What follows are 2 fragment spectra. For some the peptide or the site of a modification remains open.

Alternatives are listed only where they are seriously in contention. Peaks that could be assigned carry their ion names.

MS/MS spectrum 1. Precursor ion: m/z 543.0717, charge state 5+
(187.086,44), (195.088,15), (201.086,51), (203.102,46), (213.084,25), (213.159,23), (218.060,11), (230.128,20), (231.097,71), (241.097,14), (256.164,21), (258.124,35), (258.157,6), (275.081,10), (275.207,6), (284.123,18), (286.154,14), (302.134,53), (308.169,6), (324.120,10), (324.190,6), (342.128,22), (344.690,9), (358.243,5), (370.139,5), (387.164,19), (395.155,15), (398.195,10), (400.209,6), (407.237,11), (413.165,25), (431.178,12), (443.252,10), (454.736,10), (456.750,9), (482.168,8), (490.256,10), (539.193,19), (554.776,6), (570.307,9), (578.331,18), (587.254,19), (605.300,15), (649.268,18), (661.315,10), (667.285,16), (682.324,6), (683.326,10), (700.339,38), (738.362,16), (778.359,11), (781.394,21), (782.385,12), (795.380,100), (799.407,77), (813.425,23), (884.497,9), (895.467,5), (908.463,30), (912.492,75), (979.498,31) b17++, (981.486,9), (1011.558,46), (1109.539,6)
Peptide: LKMHENAAWLDGQRLPPQGYAADE at M+1
Match confidence: speculative
Other contenders: GYSTLN(+0.98)SGPATRILSVTAYPAHYDR (speculative)

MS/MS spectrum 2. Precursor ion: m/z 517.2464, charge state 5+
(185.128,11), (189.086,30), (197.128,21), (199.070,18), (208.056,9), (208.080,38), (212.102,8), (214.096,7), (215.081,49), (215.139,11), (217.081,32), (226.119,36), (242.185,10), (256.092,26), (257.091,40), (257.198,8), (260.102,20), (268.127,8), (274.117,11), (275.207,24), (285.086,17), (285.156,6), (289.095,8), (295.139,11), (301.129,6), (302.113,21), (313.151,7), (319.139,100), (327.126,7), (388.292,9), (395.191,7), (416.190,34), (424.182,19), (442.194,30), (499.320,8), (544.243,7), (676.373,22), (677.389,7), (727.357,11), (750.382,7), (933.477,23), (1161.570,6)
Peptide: unidentified

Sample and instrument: Digestion was done with trypsin. Spectrometer: Q Exactive.